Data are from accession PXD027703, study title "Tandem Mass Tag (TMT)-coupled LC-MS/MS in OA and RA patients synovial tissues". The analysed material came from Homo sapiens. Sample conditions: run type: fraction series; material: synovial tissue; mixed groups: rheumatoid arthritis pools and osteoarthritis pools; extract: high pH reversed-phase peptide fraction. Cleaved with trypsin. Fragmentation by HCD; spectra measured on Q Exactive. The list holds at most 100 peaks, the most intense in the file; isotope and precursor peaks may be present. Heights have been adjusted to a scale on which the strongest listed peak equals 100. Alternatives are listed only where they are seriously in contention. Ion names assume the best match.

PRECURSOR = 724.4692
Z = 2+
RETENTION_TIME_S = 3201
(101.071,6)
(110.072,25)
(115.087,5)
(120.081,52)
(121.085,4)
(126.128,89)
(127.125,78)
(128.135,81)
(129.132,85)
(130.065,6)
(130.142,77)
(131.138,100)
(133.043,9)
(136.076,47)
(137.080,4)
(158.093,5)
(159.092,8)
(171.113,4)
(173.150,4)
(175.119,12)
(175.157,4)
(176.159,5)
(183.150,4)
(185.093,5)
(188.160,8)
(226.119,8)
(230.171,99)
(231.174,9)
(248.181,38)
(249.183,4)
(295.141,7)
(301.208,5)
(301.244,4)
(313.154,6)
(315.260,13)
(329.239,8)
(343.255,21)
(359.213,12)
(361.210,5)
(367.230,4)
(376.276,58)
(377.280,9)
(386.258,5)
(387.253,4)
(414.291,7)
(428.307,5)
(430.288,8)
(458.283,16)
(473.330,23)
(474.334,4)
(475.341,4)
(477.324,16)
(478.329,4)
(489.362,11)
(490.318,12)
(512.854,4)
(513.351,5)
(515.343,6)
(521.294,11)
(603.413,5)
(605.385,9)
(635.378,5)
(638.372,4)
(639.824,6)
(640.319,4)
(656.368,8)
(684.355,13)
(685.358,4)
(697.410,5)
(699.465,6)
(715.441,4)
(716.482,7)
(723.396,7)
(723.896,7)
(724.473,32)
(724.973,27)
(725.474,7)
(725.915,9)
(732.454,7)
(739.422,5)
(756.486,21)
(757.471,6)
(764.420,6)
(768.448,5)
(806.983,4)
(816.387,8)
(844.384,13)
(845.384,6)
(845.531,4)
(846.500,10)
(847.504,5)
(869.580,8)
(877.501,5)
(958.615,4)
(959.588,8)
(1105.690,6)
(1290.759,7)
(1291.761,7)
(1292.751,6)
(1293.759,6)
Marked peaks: reporter 131.138 | intact tag 230.171 | reporter 126.128 | reporter 129.132 | reporter 128.135 | reporter 127.125 | reporter 130.142 | y1 376.276 | imm F 120.081 | parent 2+ 724.473 | parent 2+ isotope 724.973 | b1 343.255 | a1 315.260 | b2 490.318 | y2 489.362 | b5 846.500 | intact tag isotope 231.174 | y1 isotope 377.280 | b6 959.588 | parent 2+ 2nd isotope 725.474 | b4 732.454 | y4 716.482 | y7 1105.690 | y4-NH3 699.465 | b3 603.413 | b5 isotope 847.504 | y6 958.615 | y5 845.531 | imm F isotope 121.085
Peptide call: (tmt)-LFLENLIK(tmt)
Match probability: 0.99
Mods: a TMT 6/10/11-plex tag on the N-terminus and a TMT 6/10/11-plex tag on K8; Formula: C64[13C]8H120N12[15N]2O16; Precursor error: +1.6 ppm; Protein: Diacylglycerol O-acyltransferase 1 (DGAT1, O75907); Organism: Homo sapiens; Stretches of unproven order: none